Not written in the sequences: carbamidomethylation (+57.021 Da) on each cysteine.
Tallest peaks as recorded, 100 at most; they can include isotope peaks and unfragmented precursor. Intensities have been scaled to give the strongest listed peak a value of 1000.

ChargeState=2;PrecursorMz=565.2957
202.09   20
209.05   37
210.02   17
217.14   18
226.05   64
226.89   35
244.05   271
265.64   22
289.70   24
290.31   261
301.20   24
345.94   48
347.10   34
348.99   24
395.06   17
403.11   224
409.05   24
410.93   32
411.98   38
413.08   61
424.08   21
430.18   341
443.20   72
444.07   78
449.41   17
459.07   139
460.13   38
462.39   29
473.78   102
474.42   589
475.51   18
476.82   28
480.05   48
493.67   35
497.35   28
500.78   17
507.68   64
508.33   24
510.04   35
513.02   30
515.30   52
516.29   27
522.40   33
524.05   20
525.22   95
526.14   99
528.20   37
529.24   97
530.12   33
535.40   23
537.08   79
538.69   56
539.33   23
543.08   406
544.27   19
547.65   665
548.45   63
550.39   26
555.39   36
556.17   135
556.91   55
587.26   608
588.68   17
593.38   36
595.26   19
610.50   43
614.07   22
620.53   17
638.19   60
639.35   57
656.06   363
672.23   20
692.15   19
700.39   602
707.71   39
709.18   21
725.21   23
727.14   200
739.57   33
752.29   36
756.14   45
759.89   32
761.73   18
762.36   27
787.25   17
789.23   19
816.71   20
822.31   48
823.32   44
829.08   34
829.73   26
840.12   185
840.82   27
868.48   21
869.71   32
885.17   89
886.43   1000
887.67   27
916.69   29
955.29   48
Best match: DQGEIIALDR
Certainty: very strong, 99%
Lower-ranked matches: -
Precursor error: -0.6 ppm | Bonds covered: 7 of 9 | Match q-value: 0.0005 | Protein match: Nucleolar protein (OJ1484_G09.128, B9G0L2) | Species: Oryza sativa | Precursor neutral mass: 1128.577 Da | Residues whose order the peaks leave open: D1-Q2, G3-E4
Annotated peaks: 226.05 = b2-18, 244.05 = b2, 290.31 = y2, 403.11 = y3, 411.98 = b4-18, 413.08 = b4-17, 430.18 = b4, 474.42 = y4, 475.51 = y4+i, 525.22 = b5-18, 526.14 = b5-17, 543.08 = b5, 544.27 = b5+i, 556.17 = precursor-18^2, 587.26 = y5, 638.19 = b6-18, 656.06 = b6, 700.39 = y6, 709.18 = b7-18, 727.14 = b7, 822.31 = b8-18, 840.12 = b8, 868.48 = y8-18, 886.43 = y8, 955.29 = b9

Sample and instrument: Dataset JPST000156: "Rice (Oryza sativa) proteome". The sample material stems from Oryza sativa. Recorded for this sample: material: undifferentiated cultured cells; extract: tryptic digest; fraction: SCX fraction 1. The sample was digested using trypsin. These spectra were measured on LTQ Orbitrap. Fragment m/z values are accurate only to about 0.5.